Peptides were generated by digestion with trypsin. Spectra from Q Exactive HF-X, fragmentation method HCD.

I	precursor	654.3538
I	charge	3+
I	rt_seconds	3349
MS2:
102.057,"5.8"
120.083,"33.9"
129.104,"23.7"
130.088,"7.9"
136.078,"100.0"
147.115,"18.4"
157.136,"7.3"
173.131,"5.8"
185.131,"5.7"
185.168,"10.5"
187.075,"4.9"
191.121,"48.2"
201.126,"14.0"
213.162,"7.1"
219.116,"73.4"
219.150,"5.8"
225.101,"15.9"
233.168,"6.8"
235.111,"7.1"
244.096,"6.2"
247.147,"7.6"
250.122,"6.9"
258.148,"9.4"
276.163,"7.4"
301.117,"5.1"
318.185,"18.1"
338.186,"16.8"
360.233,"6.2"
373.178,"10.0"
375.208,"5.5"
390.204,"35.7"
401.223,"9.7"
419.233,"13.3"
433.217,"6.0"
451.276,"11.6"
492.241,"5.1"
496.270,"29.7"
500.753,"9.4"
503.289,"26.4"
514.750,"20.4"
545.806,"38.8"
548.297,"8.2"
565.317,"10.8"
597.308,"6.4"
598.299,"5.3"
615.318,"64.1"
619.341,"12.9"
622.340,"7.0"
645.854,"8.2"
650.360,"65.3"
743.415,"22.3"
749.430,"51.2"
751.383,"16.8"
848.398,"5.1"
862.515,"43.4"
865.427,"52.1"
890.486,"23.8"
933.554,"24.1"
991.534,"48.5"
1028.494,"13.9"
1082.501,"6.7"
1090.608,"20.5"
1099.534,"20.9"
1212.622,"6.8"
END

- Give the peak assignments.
  147.115 y1 +K, 276.163 y2 +E, 390.204 y3 +N, 503.289 y4 +L, 650.360 y5 +F, 749.430 y6 +V, 862.515 y7 +L, 933.554 y8 +A, 225.101 b2 +SH, 338.186 b3 +L, 451.276 b4 +L, 565.317 b5 +N, 622.340 b6 +G, 751.383 b7 +E, 865.427 b8 +N, 433.217 b8^2, 1028.494 b9 +Y, 514.750 b9^2, 1099.534 b10 +A, 1212.622 b11 +L, 129.104 y1-H2O, 130.088 y1-NH3, 258.148 y2-H2O, 373.178 y3-NH3, 848.398 b8-NH3, 1082.501 b10-NH3, 598.299 b11-NH3^2, 157.136 int. AL-CO, 185.131 int. AL, 185.168 int. LV-CO, 187.075 int. GE, 213.162 int. LV, 219.150 int. VF-CO, 235.111 int. YA, 244.096 int. EN, 247.147 int. VF, 301.117 int. NGE, 360.233 int. LVF, 375.208 int. FLN, 102.057 E immonium, 120.083 F immonium, 136.078 Y immonium

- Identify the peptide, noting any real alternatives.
  SHLLNGENYALVFLNEK - 0.99

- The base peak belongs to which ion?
  m/z 136.078 corresponds to Y immonium, i.e. the immonium ion of tyrosine.

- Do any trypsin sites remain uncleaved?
  No missed sites.

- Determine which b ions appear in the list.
  b2, b3, b4, b5, b6, b7, b8, b9, b10 and b11.

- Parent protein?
  Lipoprotein (CNY62_09965, A0A1D2LFS4, Brochothrix thermosphacta), residues 150 to 166.